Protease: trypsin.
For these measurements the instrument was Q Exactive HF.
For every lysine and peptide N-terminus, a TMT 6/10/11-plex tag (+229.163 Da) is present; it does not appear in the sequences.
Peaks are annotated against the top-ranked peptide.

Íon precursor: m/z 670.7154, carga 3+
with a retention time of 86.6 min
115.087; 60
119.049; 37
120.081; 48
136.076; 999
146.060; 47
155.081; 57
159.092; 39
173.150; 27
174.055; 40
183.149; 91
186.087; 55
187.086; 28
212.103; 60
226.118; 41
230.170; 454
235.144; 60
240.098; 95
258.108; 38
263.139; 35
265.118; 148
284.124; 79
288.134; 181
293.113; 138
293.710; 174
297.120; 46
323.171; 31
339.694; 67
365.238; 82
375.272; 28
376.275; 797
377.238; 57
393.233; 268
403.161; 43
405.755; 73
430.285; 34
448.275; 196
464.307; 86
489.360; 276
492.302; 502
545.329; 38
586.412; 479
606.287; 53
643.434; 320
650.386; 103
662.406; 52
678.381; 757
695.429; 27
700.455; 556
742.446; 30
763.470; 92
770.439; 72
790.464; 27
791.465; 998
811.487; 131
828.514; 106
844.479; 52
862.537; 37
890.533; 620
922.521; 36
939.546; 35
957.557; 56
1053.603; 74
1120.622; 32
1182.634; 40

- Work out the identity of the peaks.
  y1 +K: 376.275
y2 +L: 489.360
y3 +P: 586.412
y3 2+: 293.710
y4 +G: 643.434
y5 +G: 700.455
y6 +Q: 828.514
y7 +E: 957.557
y8 +Y: 1120.622
b1 +Y: 393.233
b2 +V: 492.302
b3 +W: 678.381
b4 +L: 791.465
b5 +V: 890.533
b6 +Y: 1053.603
b7 +E: 1182.634
y6-NH3: 811.487
y7-H2O: 939.546
a1: 365.238
a2: 464.307
a3: 650.386
a4: 763.470
a5: 862.537
int. GP: 155.081
int. QG: 186.087
int. GGP: 212.103
int. VY-CO: 235.144
int. EQ-H2O: 240.098
int. EQ: 258.108
int. VY: 263.139
int. YE-CO: 265.118
int. YE: 293.113
imm Y: 136.076
imm W: 159.092
whole tag: 230.170

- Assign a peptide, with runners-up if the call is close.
  YVWLVYEQGGPLK, 0.99